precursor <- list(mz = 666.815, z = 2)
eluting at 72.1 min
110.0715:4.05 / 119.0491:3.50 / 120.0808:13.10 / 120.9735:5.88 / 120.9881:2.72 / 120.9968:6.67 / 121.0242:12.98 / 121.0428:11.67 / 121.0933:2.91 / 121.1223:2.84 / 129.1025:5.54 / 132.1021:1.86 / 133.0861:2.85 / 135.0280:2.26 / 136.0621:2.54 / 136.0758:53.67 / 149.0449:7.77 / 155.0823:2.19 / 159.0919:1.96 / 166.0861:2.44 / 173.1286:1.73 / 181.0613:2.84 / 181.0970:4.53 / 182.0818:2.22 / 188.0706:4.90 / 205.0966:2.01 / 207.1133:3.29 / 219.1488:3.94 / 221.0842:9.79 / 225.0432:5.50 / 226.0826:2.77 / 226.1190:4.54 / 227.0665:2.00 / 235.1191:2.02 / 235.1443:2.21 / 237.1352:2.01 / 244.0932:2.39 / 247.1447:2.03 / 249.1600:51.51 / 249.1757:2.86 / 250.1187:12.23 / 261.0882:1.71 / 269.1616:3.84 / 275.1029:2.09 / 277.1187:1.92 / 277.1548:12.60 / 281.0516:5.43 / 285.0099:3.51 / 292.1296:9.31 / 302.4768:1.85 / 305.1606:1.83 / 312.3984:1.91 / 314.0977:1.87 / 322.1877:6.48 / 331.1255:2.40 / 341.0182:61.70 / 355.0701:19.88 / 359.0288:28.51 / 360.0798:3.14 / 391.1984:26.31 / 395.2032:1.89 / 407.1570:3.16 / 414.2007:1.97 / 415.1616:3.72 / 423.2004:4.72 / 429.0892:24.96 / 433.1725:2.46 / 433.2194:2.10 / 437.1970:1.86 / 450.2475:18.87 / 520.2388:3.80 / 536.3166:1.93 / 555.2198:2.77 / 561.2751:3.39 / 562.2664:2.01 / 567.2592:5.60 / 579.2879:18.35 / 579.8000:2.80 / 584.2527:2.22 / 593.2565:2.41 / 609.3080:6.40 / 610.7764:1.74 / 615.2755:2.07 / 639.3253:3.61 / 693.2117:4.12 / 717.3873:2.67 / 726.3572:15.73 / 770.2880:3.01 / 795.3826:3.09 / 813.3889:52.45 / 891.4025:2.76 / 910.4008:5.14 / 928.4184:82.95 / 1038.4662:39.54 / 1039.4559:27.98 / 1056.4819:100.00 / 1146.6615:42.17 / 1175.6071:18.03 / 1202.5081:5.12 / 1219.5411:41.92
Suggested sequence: IYQDSFEQRF, probability 0.99
Modified residues: none
Molecular formula: C61H85N15O19
Calculated monoisotopic mass: 1331.6146 Da
Bond coverage: 9 of 9
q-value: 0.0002
Measured neutral mass: 1331.615 Da
Order not shown by the fragments: none
Fragment assignments:
166.0861,y1 +F
322.1877,y2 +R
450.2475,y3 +Q
579.2879,y4 +E
726.3572,y5 +F
813.3889,y6 +S
928.4184,y7 +D
1056.4819,y8 +Q
1219.5411,y9 +Y
277.1548,b2 +IY
520.2388,b4 +QD
305.1606,y2-17
433.2194,y3-17
561.2751,y4-18
562.2664,y4-17
795.3826,y6-18
910.4008,y7-18
1038.4662,y8-18
1039.4559,y8-17
1202.5081,y9-17
249.1600,a2
244.0932,int(QD)
277.1187,int(FE)
292.1296,int(YQ)
331.1255,int(QDS)
407.1570,int(YQD)
120.0808,F immonium
136.0758,Y immonium

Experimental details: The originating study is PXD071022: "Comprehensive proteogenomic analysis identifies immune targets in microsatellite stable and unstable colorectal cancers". The sample was obtained from Homo sapiens. The sample: material: primary tumor tissue (large intestine); clinical group: colorectal adenocarcinoma; extract: HLA class I peptides (W6/32 immunoprecipitation). The peptides were not produced by a protease digestion step. Acquisition instrument: Orbitrap Ascend.